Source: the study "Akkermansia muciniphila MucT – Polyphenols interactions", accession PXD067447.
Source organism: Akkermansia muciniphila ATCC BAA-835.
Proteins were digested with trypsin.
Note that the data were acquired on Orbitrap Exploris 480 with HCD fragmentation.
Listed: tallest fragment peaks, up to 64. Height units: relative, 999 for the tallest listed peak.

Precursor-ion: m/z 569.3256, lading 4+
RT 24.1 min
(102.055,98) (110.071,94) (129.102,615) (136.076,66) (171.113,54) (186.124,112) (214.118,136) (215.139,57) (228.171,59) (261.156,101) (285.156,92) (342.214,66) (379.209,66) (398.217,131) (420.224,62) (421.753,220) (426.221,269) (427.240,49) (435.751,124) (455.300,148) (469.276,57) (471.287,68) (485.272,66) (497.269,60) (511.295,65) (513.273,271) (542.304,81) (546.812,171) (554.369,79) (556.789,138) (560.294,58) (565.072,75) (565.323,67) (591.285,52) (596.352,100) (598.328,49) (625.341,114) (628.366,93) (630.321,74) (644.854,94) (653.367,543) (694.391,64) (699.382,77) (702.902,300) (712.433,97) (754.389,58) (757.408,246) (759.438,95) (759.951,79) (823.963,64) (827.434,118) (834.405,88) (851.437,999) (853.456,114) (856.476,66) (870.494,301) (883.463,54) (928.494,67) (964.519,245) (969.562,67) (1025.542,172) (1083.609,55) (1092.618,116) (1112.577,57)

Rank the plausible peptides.
- KKELEELVNVKIPENLHNK | secure, 99%

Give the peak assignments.
102.055 Imm-E, 110.071 Imm-H, 129.102 b2^2+, 186.124 internal VN-CO, 214.118 internal VN, 228.171 internal VK, 261.156 y2, 342.214 internal NVK, 379.209 b6^2+, 398.217 y3, 426.221 y7^2+, 427.240 b7-NH3^2+, 435.751 b7^2+, 455.300 internal NVKI, 511.295 y4, 542.304 b9^2+, 546.812 y9^2+, 565.072 precursor-NH3^4+, 565.323 precursor-NH3^4+ iso1, 591.285 internal PENLH, 596.352 y10^2+, 625.341 y5, 628.366 b5, 644.854 y11-NH3^2+, 653.367 y11^2+, 694.391 y12-NH3^2+, 702.902 y12^2+, 712.433 b12^2+, 754.389 y6, 757.408 b6, 759.438 y13^2+, 823.963 y14^2+, 834.405 y7-NH3, 851.437 y7, 870.494 b7, 964.519 y8, 969.562 b8, 1083.609 b9, 1092.618 y9
Apparently also in the isolation window: LGNYFSPTGATLSNHK (3+, m/z 569.62): 171.113 b2, 285.156 b3, 598.328 y5, 699.382 y6, 827.434 y8, 1025.542 y10, 1112.577 y11